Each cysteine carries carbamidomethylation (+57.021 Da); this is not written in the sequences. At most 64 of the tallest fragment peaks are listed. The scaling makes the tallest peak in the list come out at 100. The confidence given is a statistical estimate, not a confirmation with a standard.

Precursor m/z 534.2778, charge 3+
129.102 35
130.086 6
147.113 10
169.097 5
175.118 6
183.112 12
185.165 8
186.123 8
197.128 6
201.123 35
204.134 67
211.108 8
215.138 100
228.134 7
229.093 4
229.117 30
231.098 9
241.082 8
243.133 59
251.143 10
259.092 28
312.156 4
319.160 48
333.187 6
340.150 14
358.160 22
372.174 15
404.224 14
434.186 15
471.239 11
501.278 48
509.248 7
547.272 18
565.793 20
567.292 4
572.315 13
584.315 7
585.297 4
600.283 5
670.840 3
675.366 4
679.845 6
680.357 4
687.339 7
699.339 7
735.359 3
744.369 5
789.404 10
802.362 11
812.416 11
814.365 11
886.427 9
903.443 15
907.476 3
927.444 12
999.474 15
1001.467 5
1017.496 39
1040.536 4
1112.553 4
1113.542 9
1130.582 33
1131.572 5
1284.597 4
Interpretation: IEEVLNNNKLDN[+0.9840]GK
Confidence: secure
Not ruled out: none found
PTMs: deamidation on N12
Calculated monoisotopic mass: 1599.8104 Da
Matched intensity: 79%
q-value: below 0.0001
Protein: HPt domain-containing protein (SMACR_06235, A0A8S8ZMH7)
Neutral mass: 1599.812 Da
Order not shown by the fragments: none
Explained peaks: y1 at 147.113, y2 at 204.134, y3 at 319.160, y4 at 434.186, y5 at 547.272, y6 at 675.366, y7 at 789.404, y8 at 903.443, y9 at 1017.496, y9 2+ at 509.248, y10 at 1130.582, y10 2+ at 565.793, y12 2+ at 679.845, y13 2+ at 744.369, b2 at 243.133, b3 at 372.174, b4 at 471.239, b7 at 812.416, b10 2+ at 584.315, b12 2+ at 699.339, y1-H2O at 129.102, y1-NH3 at 130.086, y2-H2O at 186.123, y8-NH3 at 886.427, y9-H2O at 999.474, y10-H2O at 1112.553, y10-NH3 at 1113.542, y12-H2O 2+ at 670.840, y13-H2O 2+ at 735.359, b6-H2O at 680.357, a2 at 215.138, internal EV-CO at 201.123, internal EV-H2O at 211.108, internal LN at 228.134, internal NN at 229.093, internal EV at 229.117, internal EE-CO at 231.098, internal EE-H2O at 241.082, internal EE at 259.092, internal EEV-H2O at 340.150, internal EEV at 358.160

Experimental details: Organism of origin: Sordaria macrospora. Sample details: strain: R19027 (wild type); genotype: wild type; genome: PRJNA391581; material: mycelium; time: 7 days; medium: BMM liquid medium; method: trypsin digestion, pH 8. Proteins were cut into peptides with trypsin.